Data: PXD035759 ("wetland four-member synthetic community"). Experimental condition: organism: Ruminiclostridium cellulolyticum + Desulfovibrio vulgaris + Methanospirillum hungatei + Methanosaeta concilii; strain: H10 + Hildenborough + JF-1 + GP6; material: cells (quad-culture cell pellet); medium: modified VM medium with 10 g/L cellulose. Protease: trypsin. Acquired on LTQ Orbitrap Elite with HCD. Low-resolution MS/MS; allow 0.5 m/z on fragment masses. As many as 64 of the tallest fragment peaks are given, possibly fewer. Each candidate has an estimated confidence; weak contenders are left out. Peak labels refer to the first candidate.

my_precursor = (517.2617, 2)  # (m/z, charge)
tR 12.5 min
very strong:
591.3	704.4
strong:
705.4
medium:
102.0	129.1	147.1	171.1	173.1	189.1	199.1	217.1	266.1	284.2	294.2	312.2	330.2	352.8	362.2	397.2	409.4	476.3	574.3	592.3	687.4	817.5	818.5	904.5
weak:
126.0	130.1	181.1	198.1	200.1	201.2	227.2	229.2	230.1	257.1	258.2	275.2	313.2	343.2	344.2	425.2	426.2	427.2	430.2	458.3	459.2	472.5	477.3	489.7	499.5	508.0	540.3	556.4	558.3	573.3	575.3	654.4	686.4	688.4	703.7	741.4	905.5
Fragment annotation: 147.1 -> y1, 275.2 -> y2, 362.2 -> y3, 476.3 -> y4, 591.3 -> y5, 704.4 -> y6, 352.8 -> y6 2+, 817.5 -> y7, 409.4 -> y7 2+, 904.5 -> y8, 217.1 -> b2, 330.2 -> b3, 558.3 -> b5, 129.1 -> y1-H2O, 258.2 -> y2-NH3, 344.2 -> y3-H2O, 459.2 -> y4-NH3, 573.3 -> y5-H2O, 574.3 -> y5-NH3, 686.4 -> y6-H2O, 687.4 -> y6-NH3, 199.1 -> b2-H2O, 312.2 -> b3-H2O, 425.2 -> b4-H2O, 540.3 -> b5-H2O, 741.4 -> b7-H2O, 102.0 -> a1, 189.1 -> a2, 477.3 -> y4 M+1, 575.3 -> y5-NH3 M+1, 592.3 -> y5 M+1, 688.4 -> y6-NH3 M+1, 705.4 -> y6 M+1, 818.5 -> y7 M+1, 905.5 -> y8 M+1
Top candidate: ESIIDNSQK
Chance of being right: 99%
Modified residues: none; Mass error: +0.1 ppm; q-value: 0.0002; Protein: SMC domain protein (Ccel_3310, B8I143); Precursor neutral mass: 1032.509 Da